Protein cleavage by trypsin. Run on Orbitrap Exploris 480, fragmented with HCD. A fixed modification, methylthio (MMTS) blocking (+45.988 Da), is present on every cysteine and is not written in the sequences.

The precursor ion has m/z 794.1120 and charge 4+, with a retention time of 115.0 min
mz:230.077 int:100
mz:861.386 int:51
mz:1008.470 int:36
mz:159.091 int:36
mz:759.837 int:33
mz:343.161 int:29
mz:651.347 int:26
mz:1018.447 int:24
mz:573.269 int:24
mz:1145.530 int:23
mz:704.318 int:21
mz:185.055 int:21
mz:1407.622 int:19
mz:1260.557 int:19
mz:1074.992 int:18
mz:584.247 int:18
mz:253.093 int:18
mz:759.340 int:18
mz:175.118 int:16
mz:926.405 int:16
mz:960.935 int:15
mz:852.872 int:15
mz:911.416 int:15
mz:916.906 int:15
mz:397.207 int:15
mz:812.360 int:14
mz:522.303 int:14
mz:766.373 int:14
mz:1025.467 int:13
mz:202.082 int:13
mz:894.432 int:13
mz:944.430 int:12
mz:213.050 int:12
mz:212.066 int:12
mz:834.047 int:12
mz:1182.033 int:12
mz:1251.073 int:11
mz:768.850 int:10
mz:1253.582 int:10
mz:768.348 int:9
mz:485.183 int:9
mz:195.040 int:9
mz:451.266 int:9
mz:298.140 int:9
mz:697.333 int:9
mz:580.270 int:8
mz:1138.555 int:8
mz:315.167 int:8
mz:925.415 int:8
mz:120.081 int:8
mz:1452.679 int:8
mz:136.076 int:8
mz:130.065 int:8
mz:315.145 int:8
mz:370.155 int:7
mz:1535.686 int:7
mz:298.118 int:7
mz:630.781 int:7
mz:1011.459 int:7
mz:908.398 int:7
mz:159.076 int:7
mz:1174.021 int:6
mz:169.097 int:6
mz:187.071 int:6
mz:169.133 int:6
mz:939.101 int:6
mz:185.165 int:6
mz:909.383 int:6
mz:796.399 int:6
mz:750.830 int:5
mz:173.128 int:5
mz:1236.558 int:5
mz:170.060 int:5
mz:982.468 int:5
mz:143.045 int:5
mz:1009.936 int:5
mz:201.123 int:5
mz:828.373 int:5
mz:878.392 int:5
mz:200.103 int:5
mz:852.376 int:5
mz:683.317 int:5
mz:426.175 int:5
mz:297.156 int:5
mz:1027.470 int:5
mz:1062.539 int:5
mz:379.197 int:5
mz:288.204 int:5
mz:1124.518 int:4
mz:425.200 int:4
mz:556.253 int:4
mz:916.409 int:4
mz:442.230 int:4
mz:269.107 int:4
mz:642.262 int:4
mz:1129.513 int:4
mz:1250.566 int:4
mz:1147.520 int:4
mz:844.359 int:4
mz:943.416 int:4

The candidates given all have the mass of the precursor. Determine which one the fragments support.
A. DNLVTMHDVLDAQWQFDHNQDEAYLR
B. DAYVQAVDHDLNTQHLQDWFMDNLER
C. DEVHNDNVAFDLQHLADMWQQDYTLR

It's A: DNLVTMHDVLDAQWQFDHNQDEAYLR. Matches (b and y ions) = 36 for A, 3 for B and 2 for C.

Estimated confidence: 99%
Fragment annotation:
120.081: imm F
136.076: imm Y
159.076: internal DA-CO
159.091: imm W
173.128: internal VT-CO
175.118: y1
187.071: internal DA
200.103: internal AQ
201.123: internal VT
202.082: a2
212.066: b2-H2O
213.050: b2-NH3
230.077: b2
253.093: internal HD
269.107: internal MH
288.204: y2
315.145: internal QW
315.167: a3
343.161: b3
370.155: internal TMH
425.200: b4-NH3
442.230: b4
451.266: y3
485.183: internal TMHD
522.303: y4
573.269: y9^2+
630.781: y10^2+
651.347: y5
704.318: y11^2+
759.340: y12-H2O^2+
759.837: y12-NH3^2+
766.373: y6
768.348: y12^2+
768.850: y12^2+ M+1
834.047: y20^3+
852.376: y13-H2O^2+
852.872: y13-NH3^2+
861.386: y13^2+
894.432: y7
908.398: b23^3+
909.383: b8-NH3
911.416: y22^3+
916.409: y14-H2O^2+
916.906: y14-NH3^2+
925.415: y14^2+
926.405: b8
944.430: y23^3+
960.935: y15^2+
1008.470: y8
1009.936: y16-NH3^2+
1018.447: y16^2+
1025.467: b9
1074.992: y17^2+
1124.518: y18^2+
1138.555: b10
1145.530: y9
1182.033: y19^2+
1236.558: b11-NH3
1250.566: y20^2+
1251.073: y20^2+ M+1
1253.582: b11
1260.557: y10
1407.622: y11
1452.679: b13
1535.686: y12